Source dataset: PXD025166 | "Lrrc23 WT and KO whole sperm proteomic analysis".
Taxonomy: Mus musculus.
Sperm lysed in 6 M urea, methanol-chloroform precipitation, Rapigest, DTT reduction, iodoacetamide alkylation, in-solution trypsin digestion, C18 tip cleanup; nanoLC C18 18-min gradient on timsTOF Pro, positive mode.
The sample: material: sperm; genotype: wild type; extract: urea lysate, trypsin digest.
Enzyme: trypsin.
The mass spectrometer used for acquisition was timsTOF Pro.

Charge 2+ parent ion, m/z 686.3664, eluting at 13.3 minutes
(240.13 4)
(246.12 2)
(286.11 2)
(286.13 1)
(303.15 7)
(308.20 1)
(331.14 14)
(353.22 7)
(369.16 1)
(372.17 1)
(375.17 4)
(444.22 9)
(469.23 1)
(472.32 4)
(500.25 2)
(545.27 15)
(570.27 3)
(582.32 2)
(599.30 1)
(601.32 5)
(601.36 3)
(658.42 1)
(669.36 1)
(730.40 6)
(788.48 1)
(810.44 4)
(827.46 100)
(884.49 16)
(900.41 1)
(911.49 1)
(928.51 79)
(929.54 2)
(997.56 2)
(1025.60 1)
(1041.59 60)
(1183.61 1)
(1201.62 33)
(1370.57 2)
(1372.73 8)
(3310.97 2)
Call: (+57.02)-LC(+57.02)ITPEELIAR
Confidence: 85%
Molecular formula: C59H102N16O19S
Mass error: -3.3 ppm
Matched intensity: 84%
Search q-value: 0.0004
Source protein: Adenylate kinase 9 (Ak9, G3UYQ4)
Measured neutral mass: 1370.718 Da
Order not shown by the fragments: L8-R11
Annotated peaks: y4 = 472.32 | y5 +E = 601.36 | y6 +E = 730.40 | y7 +P = 827.46 | y8 +T = 928.51 | y9 +I = 1041.59 | y10 +C(+57.02) = 1201.62 | y10²⁺ = 601.32 | b2 +(+57.02)-LC(+57.02) = 331.14 | b3 +I = 444.22 | b4 +T = 545.27 | b7 +PEE = 900.41 | y7-NH3 = 810.44 | y8-NH3 = 911.49 | y10-H2O = 1183.61 | a2 = 303.15 | internal-C(+57.02)IT = 375.17 | internal-PEEL = 469.23